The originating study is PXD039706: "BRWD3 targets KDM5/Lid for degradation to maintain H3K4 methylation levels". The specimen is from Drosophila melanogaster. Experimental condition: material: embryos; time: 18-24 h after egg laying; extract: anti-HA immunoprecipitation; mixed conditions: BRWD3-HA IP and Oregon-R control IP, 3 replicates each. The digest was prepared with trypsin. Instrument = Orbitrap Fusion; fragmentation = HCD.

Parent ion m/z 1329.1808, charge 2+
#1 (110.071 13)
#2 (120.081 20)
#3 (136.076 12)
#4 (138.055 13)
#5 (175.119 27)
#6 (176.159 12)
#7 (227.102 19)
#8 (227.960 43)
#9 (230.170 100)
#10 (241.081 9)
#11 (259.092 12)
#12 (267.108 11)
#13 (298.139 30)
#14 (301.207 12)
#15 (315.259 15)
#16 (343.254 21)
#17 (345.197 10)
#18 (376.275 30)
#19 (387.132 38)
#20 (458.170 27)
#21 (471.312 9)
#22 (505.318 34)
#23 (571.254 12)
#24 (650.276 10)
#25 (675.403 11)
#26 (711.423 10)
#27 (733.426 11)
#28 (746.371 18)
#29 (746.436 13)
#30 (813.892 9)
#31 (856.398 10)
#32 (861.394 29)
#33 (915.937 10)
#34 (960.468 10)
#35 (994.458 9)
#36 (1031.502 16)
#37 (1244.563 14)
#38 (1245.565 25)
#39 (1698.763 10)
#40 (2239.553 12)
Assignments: 376.275 y1 +K(tmt); 505.318 y2 +E; 733.426 y4 +LD; 343.254 b1 +(tmt)-I; 471.312 b2 +Q; 746.371 b4 +C(cam)D; 861.394 b5 +D; 960.468 b6 +V; 1031.502 b7 +A; 1698.763 b12; 315.259 a1; 120.081 F immonium; 136.076 Y immonium; 230.170 cleaved tag
Best candidate: (tmt)-IQC(cam)DDVAFNEYNLLLDEK(tmt)
Confidence: firm
Calculated mass: 2656.3460 Da; Matched intensity: 44%; Backbone bonds with an ion: 10 of 17; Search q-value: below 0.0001; From protein: Integrin alpha-PS2 (if, P12080)